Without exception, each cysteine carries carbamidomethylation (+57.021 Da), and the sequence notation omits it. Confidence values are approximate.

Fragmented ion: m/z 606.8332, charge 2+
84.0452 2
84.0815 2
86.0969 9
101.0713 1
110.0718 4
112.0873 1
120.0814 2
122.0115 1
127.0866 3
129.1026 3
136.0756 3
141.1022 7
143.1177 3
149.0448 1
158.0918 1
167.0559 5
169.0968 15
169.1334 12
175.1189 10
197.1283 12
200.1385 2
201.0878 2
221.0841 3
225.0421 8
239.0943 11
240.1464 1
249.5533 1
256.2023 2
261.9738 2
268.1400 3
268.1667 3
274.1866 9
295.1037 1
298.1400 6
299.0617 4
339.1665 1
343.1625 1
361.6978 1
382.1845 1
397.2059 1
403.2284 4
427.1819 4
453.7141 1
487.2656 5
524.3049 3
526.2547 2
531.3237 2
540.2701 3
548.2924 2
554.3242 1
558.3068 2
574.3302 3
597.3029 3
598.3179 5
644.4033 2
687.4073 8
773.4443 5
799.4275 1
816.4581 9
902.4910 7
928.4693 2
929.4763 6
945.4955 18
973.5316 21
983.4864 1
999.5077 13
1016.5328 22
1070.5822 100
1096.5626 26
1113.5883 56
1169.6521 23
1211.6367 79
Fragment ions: 84.0452 [Imm-E-H2O], 86.0969 [Imm-L/I], 112.0873 [Imm-R-NH3], 158.0918 [y1-NH3], 169.1334 [a2], 175.1189 [y1], 197.1283 [b2], 268.1667 [b3], 274.1866 [y2], 298.1400 [internal PAE], 397.2059 [b4], 403.2284 [y3], 427.1819 [internal PAEE], 526.2547 [b5], 548.2924 [y9-H2O²⁺], 574.3302 [y4], 598.3179 [precursor-NH3²⁺], 687.4073 [y5], 799.4275 [y6-NH3], 816.4581 [y6], 928.4693 [y7-NH3], 945.4955 [y7], 999.5077 [y8-NH3], 1016.5328 [y8], 1096.5626 [y9-NH3], 1113.5883 [y9]
Candidate: VPAEELK[Carbamyl]EVR
Reliability: fairly confident, 90%
Other contenders: -
Modifications: carbamylation on K7 | Chemical formula: C52H89N15O18 | Precursor mass error: +0.7 ppm | Explained intensity: 40% | Bonds covered: 9 of 9 | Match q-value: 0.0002 | Organism: Pseudomonas aeruginosa

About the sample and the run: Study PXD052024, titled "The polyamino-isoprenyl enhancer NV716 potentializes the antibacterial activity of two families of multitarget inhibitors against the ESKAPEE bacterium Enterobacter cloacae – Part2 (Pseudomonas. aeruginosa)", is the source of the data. organism=Pseudomonas aeruginosa BWHPSA046. Sample conditions: strain: PAO1; material: total cell lysate; extract: streptavidin enrichment of desthiobiotin-clicked proteins. Proteolysis: trypsin. Measured on Q Exactive Plus. Multiply charged fragments may be listed at their singly charged m/z, since the data were charge-deconvoluted.